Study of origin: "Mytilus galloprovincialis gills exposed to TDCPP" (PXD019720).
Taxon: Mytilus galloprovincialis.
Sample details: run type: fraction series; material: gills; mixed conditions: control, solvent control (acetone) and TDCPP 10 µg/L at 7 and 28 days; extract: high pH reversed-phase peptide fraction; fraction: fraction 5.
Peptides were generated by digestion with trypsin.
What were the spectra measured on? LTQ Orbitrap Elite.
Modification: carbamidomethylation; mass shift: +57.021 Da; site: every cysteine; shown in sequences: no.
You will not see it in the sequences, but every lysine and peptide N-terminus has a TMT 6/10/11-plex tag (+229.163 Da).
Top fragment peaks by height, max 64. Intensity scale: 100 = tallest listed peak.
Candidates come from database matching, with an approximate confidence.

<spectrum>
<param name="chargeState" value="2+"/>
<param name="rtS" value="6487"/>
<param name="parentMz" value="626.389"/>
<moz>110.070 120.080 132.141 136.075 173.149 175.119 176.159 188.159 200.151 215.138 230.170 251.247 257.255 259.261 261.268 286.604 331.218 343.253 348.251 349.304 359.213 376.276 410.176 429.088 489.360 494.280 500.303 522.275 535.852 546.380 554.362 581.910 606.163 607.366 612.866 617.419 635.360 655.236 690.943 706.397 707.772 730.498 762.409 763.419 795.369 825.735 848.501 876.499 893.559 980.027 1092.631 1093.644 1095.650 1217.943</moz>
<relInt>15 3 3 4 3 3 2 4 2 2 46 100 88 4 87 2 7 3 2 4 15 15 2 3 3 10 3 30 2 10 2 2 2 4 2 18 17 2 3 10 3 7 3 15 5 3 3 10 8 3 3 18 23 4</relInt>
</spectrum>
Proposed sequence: EYIAGIK
Confidence: 99%
Monoisotopic mass: 1250.7640 Da | Bond coverage: 6 of 6 | Protein match: Misacylated tRNA(Ala) deacylase (MGAL_10B069851, A0A8B6EAX8) | Stretches of unproven order: none
Fragment assignments: [(376.276, "y1"), (489.360, "y2"), (546.380, "y3"), (617.419, "y4"), (730.498, "y5"), (893.559, "y6"), (359.213, "b1"), (522.275, "b2"), (635.360, "b3"), (706.397, "b4"), (763.419, "b5"), (876.499, "b6"), (331.218, "a1"), (494.280, "a2"), (607.366, "a3"), (136.075, "Imm-Y"), (230.170, "intact tag")]